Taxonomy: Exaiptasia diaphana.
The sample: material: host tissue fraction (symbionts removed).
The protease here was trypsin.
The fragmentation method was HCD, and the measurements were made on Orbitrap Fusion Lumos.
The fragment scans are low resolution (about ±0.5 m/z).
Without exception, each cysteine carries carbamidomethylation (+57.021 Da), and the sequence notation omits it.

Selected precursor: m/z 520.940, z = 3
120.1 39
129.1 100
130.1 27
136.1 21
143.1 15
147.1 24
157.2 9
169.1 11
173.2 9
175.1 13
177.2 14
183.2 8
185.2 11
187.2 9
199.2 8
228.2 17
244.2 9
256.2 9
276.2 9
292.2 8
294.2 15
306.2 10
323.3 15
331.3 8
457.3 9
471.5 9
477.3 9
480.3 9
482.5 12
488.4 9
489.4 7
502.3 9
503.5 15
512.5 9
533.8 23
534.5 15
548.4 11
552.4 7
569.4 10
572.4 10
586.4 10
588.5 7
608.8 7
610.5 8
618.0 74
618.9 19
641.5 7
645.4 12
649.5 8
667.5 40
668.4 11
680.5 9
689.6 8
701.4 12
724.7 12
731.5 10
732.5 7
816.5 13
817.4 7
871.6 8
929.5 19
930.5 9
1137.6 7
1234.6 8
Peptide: VKVPAHLDDEYFK - 99%
Modified residues: none
Formula: C73H109N17O21
Bond coverage: 12 of 12
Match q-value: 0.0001
From protein: Large ribosomal subunit protein eL6 (A0A913Y9T0)
Protein positions: 106-118
Measured neutral mass: 1559.798 Da
Interpreted peaks: 147.1 = y1 | 294.2 = y2 | 457.3 = y3 | 586.4 = y4 | 701.4 = y5 | 816.5 = y6 | 929.5 = y7 | 533.8 = y8²⁺ | 1137.6 = y9 | 569.4 = y9²⁺ | 1234.6 = y10 | 618.0 = y10²⁺ | 667.5 = y11²⁺ | 731.5 = y12²⁺ | 228.2 = b2 | 488.4 = b9²⁺ | 129.1 = y1-H2O | 276.2 = y2-H2O | 608.8 = y10-H2O²⁺ | 477.3 = b5-H2O | 120.1 = F immonium | 136.1 = Y immonium | 817.4 = y6 isotope | 930.5 = y7 isotope